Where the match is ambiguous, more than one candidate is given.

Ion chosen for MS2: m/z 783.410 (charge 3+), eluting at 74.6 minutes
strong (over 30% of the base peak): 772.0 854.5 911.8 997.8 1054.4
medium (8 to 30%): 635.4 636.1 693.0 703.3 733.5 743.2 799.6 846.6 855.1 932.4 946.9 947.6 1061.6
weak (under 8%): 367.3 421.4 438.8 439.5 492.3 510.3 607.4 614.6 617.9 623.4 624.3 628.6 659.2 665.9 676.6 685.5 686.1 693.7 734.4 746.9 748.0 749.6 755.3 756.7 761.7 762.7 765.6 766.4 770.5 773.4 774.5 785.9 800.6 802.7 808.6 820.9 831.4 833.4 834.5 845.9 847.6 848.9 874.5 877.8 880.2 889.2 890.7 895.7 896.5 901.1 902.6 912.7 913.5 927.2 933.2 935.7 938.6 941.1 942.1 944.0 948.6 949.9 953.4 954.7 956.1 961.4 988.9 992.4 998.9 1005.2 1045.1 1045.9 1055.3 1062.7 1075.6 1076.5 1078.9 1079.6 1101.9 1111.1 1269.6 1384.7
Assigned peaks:
733.5: y5
846.6: y6 +L
961.4: y7 +D
1075.6: y8 +N
1269.6: y10 +GH
635.4: y10²⁺
1384.7: y11 +D
693.0: y11²⁺
854.5: y14²⁺ +PLI
911.8: y15²⁺ +N
946.9: y16²⁺ +A
997.8: y17²⁺ +T
1054.4: y18²⁺ +L
703.3: y18³⁺
1079.6: b10
623.4: b6-H2O
1061.6: b10-H2O
743.2: b14-H2O²⁺
799.6: b15-H2O²⁺
734.4: y5 13C
847.6: y6 13C
1062.7: b10-H2O 13C
1076.5: y8 13C
Sequences that fit:
* QLLTANPLIDGHNDLPWQFR, high
PTMs: none
Backbone bonds with an ion: 11 of 19
Order not shown by the fragments: Q1-L2, P7-I9, G11-H12, P16-R20

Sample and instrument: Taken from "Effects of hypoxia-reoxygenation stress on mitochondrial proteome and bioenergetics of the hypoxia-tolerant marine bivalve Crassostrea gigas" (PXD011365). The specimen is from Magallana gigas. Conditions of this sample: material: gill mitochondria. Protein digestion was performed with trypsin. How were the ions fragmented? By CID. Fragment m/z values are accurate only to about 0.5.